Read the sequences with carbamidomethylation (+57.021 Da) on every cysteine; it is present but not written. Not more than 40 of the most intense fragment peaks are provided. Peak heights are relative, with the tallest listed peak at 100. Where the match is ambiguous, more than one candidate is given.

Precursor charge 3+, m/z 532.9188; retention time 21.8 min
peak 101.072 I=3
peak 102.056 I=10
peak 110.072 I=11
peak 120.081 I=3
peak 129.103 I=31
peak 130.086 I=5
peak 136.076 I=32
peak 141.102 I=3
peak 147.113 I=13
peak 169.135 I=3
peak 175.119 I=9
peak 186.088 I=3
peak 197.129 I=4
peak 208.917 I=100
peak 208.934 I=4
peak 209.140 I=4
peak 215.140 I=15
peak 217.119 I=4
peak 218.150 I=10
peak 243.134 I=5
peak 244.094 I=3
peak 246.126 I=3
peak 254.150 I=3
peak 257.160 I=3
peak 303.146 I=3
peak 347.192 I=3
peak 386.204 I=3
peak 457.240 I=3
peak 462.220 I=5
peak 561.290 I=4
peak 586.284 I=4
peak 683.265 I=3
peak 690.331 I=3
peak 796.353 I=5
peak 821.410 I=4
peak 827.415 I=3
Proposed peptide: KQEAEYGTEVDEAK 99%
Modifications: none
Elemental formula: C67H105N17O28
Calculated monoisotopic mass: 1595.7315 Da
Precursor error: +1.9 ppm
Backbone bonds with an ion: 10 of 13
Neutral mass: 1595.735 Da
Order taken from the database: K1-Q2, Y6-T8
Labelled peaks:
peak 101.072 I=3 (Imm-Q)
peak 102.056 I=10 (Imm-E)
peak 110.072 I=11 (unknown)
peak 120.081 I=3 (b2-H2O 2+)
peak 129.103 I=31 (y1-H2O)
peak 130.086 I=5 (y1-NH3)
peak 136.076 I=32 (Imm-Y)
peak 141.102 I=3 (unknown)
peak 147.113 I=13 (y1)
peak 169.135 I=3 (unknown)
peak 175.119 I=9 (unknown)
peak 186.088 I=3 (unknown)
peak 197.129 I=4 (unknown)
peak 208.917 I=100 (unknown)
peak 208.934 I=4 (unknown)
peak 209.140 I=4 (unknown)
peak 215.140 I=15 (unknown)
peak 217.119 I=4 (unknown)
peak 218.150 I=10 (y2)
peak 243.134 I=5 (unknown)
peak 244.094 I=3 (unknown)
peak 246.126 I=3 (unknown)
peak 254.150 I=3 (unknown)
peak 257.160 I=3 (b2)
peak 303.146 I=3 (unknown)
peak 347.192 I=3 (y3)
peak 386.204 I=3 (b3)
peak 457.240 I=3 (b4)
peak 462.220 I=5 (y4)
peak 561.290 I=4 (y5)
peak 586.284 I=4 (b5)
peak 683.265 I=3 (unknown)
peak 690.331 I=3 (y6)
peak 796.353 I=5 (unknown)
peak 821.410 I=4 (unknown)
peak 827.415 I=3 (unknown)

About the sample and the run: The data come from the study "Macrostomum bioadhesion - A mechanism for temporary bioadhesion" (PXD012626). Organism(s): Macrostomum lignano. Sample details: strain: DV1; material: tail tissue; extract: deglycosylated. Proteins were digested with trypsin. Instrument: Q Exactive (fragmentation by HCD).